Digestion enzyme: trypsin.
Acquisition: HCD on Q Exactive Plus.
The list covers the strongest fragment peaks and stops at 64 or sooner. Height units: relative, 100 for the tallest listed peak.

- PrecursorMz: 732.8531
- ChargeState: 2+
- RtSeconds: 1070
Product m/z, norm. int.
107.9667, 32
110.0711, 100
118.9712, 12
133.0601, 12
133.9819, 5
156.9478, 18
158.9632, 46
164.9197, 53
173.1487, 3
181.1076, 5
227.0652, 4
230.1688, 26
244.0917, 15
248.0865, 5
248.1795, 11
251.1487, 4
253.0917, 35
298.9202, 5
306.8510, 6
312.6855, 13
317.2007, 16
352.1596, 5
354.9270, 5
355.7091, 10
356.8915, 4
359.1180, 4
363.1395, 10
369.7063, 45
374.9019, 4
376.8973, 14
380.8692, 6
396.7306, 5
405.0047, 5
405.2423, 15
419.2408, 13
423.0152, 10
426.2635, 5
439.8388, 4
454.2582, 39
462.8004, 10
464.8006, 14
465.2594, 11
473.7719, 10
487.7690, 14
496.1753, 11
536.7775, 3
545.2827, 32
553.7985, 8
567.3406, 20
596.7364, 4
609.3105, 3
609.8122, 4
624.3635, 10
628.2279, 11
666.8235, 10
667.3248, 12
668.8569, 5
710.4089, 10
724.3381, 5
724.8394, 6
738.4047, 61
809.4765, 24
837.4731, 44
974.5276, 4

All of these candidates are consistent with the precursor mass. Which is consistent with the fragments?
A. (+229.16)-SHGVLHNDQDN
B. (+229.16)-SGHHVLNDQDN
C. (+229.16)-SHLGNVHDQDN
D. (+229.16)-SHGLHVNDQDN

Select C ((+229.16)-SHLGNVHDQDN).

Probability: 0.99
Fragment ions:
* 110.0711 = imm H
* 133.0601 = y1
* 230.1688 = intact tag
* 244.0917 = int DQ
* 248.0865 = y2
* 251.1487 = int HL
* 253.0917 = int HD
* 317.2007 = b1
* 352.1596 = int VHD
* 359.1180 = y3-NH3
* 369.7063 = b5++
* 419.2408 = b6++
* 426.2635 = a2
* 454.2582 = b2
* 487.7690 = b7++
* 496.1753 = int HDQD
* 545.2827 = b8++
* 567.3406 = b3
* 609.3105 = b9++
* 609.8122 = b9++ M+1
* 624.3635 = b4
* 628.2279 = y5
* 666.8235 = b10++
* 667.3248 = b10++ M+1
* 710.4089 = a5
* 724.3381 = precursor-NH3++
* 724.8394 = precursor-NH3++ M+1
* 738.4047 = b5
* 809.4765 = a6
* 837.4731 = b6
* 974.5276 = b7